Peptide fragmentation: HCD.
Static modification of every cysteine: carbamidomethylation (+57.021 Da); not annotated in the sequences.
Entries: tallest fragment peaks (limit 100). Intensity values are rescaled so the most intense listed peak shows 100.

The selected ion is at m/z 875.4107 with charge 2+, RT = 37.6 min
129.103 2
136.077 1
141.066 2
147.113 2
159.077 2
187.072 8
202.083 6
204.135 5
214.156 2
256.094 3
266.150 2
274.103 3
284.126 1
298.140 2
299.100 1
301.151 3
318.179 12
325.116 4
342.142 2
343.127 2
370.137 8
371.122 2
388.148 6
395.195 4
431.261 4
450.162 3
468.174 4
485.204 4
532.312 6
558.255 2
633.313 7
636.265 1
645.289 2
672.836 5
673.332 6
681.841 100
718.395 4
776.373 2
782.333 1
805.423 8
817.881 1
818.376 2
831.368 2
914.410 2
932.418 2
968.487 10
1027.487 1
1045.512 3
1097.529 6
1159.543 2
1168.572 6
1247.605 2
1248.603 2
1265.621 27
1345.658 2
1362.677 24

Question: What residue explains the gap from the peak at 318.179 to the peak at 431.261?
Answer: The peaks are 113.082 apart, matching leucine or isoleucine (L/I) with residue mass 113.084.

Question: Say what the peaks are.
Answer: 147.113 y1 +K, 204.135 y2 +G, 318.179 y3 +N, 431.261 y4 +I, 532.312 y5 +T, 718.395 y6 +W, 805.423 y7 +S, 968.487 y8 +Y, 1097.529 y9 +E, 1168.572 y10 +A, 1265.621 y11 +P, 633.313 y11++, 1362.677 y12 +P, 681.841 y12++, 187.072 b2 +AD, 274.103 b3 +S, 388.148 b4 +N, 485.204 b5 +P, 782.333 b8 +PAE, 129.103 y1-H2O, 301.151 y3-NH3, 1247.605 y11-H2O, 1248.603 y11-NH3, 1345.658 y12-NH3, 672.836 y12-H2O++, 673.332 y12-NH3++, 256.094 b3-H2O, 370.137 b4-H2O, 371.122 b4-NH3, 468.174 b5-NH3, 636.265 b7-NH3, 159.077 a2, 202.083 internal SN, 266.150 internal PPA, 298.140 internal PAE, 395.195 internal PPAE, 558.255 internal PPAEY, 645.289 internal PPAEYS, 136.077 immonium Y

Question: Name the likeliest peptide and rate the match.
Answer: ADSNPPAEYSWTINGK
Reliability: 99%

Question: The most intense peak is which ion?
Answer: The peak at m/z 681.841 is assigned to y12++, which represents the last 12 residues (PPAEYSWTINGK), charge 2+.

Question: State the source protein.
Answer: Pregnancy-specific beta-1-glycoprotein 3 (PSG3, Q16557), residues 356 to 371 (shared; other genes: 1).